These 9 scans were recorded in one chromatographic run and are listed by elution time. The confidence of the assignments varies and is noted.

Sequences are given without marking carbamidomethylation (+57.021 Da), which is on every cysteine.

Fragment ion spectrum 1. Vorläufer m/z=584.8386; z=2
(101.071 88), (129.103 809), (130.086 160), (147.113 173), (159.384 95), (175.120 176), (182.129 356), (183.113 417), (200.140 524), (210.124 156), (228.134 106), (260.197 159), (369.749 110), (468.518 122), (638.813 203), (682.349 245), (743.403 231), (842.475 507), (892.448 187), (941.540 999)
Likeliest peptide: QVVVDRPDLK (0.95)
Intensity explained: 70%
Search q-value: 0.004
Identified fragments: 101.07 [a1], 129.10 [y1-H2O], 130.09 [y1-NH3], 147.11 [y1], 200.14 [a2], 210.12 [b2-H2O], 228.13 [b2], 260.20 [y2], 743.40 [y6], 842.48 [y7], 892.45 [b8-NH3], 941.54 [y8]

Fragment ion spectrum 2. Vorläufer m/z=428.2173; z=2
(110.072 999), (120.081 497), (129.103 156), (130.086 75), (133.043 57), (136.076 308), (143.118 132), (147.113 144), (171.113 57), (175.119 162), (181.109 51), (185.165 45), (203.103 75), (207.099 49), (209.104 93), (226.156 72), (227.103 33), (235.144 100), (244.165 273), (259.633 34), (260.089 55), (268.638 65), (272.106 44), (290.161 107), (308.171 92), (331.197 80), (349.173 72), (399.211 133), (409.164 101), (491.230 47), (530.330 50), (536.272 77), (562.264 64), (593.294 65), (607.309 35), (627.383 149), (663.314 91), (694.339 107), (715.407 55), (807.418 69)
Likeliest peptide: YVMLSDK (0.65) / other (0.35)
Identified fragments: 129.10 [y1-H2O], 130.09 [y1-NH3], 136.08 [immonium Y], 147.11 [y1], 235.14 [a2], 349.17 [y3], 593.29 [y5]
Likely interfering peptide: GLHAVLSAHSHR (3+, m/z 428.90): 171.11 [b2], 175.12 [y1], 308.17 [b3], 399.21 [y3], 536.27 [y4], 607.31 [y5], 694.34 [y6], 807.42 [y7]

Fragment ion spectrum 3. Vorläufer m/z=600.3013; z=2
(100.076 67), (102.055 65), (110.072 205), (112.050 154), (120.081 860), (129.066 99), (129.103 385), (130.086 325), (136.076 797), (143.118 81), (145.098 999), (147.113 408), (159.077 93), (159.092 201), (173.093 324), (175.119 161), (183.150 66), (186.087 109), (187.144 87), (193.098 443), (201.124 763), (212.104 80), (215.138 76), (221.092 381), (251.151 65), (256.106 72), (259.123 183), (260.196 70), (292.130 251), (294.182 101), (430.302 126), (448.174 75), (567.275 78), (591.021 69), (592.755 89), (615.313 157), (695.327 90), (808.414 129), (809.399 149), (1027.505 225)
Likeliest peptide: TAGDDYFGIIK (0.80) / other (0.20)
Identified fragments: 120.08 [immonium F], 129.07 [internal AG], 129.10 [y1-H2O], 130.09 [y1-NH3], 136.08 [immonium Y], 145.10 [a2], 147.11 [y1], 173.09 [b2], 212.10 [b3-H2O], 260.20 [y2], 430.30 [y4], 1027.51 [y9]

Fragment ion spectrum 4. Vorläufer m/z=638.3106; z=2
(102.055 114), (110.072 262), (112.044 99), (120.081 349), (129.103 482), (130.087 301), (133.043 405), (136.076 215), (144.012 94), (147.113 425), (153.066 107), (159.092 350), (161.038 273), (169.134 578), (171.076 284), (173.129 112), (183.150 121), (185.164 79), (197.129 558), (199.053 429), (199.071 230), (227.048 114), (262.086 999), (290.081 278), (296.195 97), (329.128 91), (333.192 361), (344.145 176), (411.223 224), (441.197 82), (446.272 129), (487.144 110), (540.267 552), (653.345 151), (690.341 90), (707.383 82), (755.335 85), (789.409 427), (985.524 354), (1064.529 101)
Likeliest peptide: not identified

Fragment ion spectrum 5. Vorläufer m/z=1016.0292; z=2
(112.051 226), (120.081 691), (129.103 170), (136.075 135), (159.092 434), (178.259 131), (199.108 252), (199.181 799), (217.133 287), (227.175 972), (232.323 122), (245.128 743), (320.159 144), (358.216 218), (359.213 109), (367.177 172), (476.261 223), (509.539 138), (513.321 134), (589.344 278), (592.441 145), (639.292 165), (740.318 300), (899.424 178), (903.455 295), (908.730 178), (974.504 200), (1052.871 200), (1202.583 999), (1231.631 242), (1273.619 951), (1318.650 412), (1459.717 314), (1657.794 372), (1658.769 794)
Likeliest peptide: unidentified

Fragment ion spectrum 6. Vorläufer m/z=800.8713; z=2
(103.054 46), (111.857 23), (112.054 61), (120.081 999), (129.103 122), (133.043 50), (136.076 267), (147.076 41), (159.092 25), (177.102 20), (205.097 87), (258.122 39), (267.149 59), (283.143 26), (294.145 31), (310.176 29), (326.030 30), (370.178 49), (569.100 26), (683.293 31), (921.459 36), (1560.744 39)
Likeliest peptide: KFEDYLNSYFFGA (0.85) / other (0.15)
Intensity explained: 69%
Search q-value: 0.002
Identified fragments: 120.08 [immonium F], 136.08 [immonium Y], 147.08 [y2], 177.10 [internal FG-CO], 205.10 [internal FG], 294.15 [y3], 683.29 [b5]

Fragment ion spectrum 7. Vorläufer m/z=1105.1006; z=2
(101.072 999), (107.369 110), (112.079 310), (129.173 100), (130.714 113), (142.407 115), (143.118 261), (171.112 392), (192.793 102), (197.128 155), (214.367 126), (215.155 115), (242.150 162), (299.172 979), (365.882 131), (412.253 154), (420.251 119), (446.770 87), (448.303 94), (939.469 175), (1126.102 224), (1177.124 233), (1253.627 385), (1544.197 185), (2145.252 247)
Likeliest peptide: GLQILNVAFGGSLYQDISSVK (0.90)
Intensity explained: 60%
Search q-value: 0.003
Identified fragments: 101.07 [immonium Q], 143.12 [a2], 171.11 [b2], 242.15 [internal LQ], 299.17 [b3], 412.25 [b4], 420.25 [y4], 939.47 [y8], 1253.63 [y12]

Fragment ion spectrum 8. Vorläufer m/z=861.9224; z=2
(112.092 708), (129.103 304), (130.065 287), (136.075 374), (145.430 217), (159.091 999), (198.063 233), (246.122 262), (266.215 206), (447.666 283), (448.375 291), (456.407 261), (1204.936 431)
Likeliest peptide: no confident match

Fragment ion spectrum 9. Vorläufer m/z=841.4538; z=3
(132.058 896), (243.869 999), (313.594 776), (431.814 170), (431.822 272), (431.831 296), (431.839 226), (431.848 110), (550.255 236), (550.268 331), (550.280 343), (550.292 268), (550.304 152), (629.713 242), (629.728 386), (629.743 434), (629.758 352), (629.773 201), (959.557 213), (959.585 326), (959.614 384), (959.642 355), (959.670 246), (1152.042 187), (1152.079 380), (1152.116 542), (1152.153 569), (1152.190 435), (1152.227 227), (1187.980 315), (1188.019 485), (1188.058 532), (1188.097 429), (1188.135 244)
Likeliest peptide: none found

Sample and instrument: The sample: organism: Treponema pedis; material: cell pellet. Digestion of the proteins employed trypsin. Recorded on Q Exactive.